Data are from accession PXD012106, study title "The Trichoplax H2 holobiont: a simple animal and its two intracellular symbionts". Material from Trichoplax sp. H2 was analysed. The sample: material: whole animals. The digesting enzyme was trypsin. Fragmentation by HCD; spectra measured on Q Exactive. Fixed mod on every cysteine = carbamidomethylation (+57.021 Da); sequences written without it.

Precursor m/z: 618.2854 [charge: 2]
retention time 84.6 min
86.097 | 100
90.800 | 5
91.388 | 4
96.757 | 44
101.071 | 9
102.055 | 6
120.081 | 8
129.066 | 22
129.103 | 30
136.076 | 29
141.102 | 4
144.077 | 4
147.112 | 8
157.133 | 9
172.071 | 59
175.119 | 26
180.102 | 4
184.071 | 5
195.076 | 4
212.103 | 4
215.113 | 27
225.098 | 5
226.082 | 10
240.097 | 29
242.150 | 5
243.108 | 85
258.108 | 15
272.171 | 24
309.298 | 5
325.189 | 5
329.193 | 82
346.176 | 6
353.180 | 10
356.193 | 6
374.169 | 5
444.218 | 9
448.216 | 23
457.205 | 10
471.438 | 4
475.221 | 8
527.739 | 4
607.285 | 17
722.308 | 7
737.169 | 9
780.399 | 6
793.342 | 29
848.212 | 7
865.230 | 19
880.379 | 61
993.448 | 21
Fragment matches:
y1	175.119
y2	272.171
y3	329.193
y4	444.218
y5	607.285
y6	722.308
y7	793.342
y8	880.379
b2	172.071
b3	243.108
b4	356.193
b3-H2O	225.098
b3-NH3	226.082
a2	144.077
a3	215.113
internal GA-CO	101.071
internal GA	129.066
internal GAL	242.150
immonium L/I	86.097
immonium Y	136.076
Suggested sequence: NGALSADYN(deam)GPR (prob. 99%)
Modified residues: deamidation on N9; Molecular formula: C51H78N16O20; Share of listed intensity explained: 66%; Bonds covered: 10 of 11; Observed mass: 1234.556 Da